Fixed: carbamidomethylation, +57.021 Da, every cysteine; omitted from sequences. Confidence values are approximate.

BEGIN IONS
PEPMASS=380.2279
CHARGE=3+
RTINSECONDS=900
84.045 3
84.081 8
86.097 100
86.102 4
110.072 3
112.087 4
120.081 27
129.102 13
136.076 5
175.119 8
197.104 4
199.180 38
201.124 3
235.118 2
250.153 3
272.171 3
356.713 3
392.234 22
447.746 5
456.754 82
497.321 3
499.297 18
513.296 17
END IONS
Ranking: {"LIEAGRPVAGR": "firm"}
Modified residues: none; Molecular formula: C49H87N17O14; Explained intensity: 80%; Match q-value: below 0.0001; Protein: Beta-lactamase (CCNA_00611, A0A0H3C672); Taxon: Caulobacter vibrioides; Stretches of unproven order: G5-R6, P7-G10
Fragment matches: 84.05 = immonium E-H2O; 86.10 = immonium L/I; 112.09 = immonium R-NH3; 175.12 = y(1); 199.18 = a(2); 250.15 = y(5)^2; 356.71 = y(7)^2; 392.23 = y(8)^2; 447.75 = y(9)-H2O^2; 456.75 = y(9)^2; 499.30 = y(5); 513.30 = y(10)^2

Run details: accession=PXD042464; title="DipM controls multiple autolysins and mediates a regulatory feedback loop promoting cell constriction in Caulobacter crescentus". The sample was prepared from Caulobacter vibrioides. Sample conditions: strain: NA1000 derivative; material: cells; extract: anti-FLAG co-immunoprecipitation after formaldehyde crosslinking. Protease: trypsin. Instrument and fragmentation method: Q Exactive Plus, HCD.